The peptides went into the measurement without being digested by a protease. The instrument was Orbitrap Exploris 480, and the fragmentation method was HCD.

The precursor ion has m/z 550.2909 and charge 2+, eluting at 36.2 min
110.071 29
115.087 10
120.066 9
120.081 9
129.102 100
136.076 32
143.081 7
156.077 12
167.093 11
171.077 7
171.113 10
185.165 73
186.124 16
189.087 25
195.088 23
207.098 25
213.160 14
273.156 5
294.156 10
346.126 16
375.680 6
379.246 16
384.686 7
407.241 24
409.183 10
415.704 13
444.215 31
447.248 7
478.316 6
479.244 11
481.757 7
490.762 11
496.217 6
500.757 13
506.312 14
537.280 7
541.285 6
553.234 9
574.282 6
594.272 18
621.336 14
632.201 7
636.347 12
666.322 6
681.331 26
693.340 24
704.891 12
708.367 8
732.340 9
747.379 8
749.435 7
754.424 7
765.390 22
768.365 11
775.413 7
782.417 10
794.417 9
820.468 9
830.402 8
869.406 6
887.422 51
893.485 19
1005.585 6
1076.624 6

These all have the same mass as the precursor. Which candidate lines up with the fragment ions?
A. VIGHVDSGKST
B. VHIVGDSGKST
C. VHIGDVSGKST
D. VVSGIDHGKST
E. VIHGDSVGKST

It's A: VIGHVDSGKST. Matched b and y ions stand at 19 for A, 13 for B, 13 for C, 8 for D and 14 for E.

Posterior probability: 99%
Peaks accounted for: 185.17 -> a2, 887.42 -> y9, 444.22 -> y9++, 110.07 -> immonium H, 207.10 -> y2, 189.09 -> y2-H2O, 407.24 -> b4, 693.34 -> y7, 195.09 -> int(GH), 765.39 -> b8, 893.49 -> b9, 594.27 -> y6, 379.25 -> a4, 186.12 -> int(GK), 213.16 -> b2, 506.31 -> b5, 621.34 -> b6, 500.76 -> y10++, 415.70 -> y8++, 490.76 -> b10++, 167.09 -> int(GH-CO), 479.24 -> y5, 171.11 -> int(IG), 294.16 -> int(GHV), 409.18 -> int(GHVD), 120.07 -> y1, 747.38 -> b8-H2O, 708.37 -> b7, 830.40 -> y8, 447.25 -> b9++, 481.76 -> b10-H2O++, 478.32 -> a5, 541.29 -> prec-H2O++, 869.41 -> y9-H2O, 273.16 -> int(SGK)
Likely also present: AAVCTKAGKAIVSRQF, 3+, precursor 550.64. Ions: 143.08 -> b2, 537.28 -> y4, 636.35 -> y5, 749.44 -> y6, 820.47 -> y7, 1005.59 -> y9, 1076.62 -> y10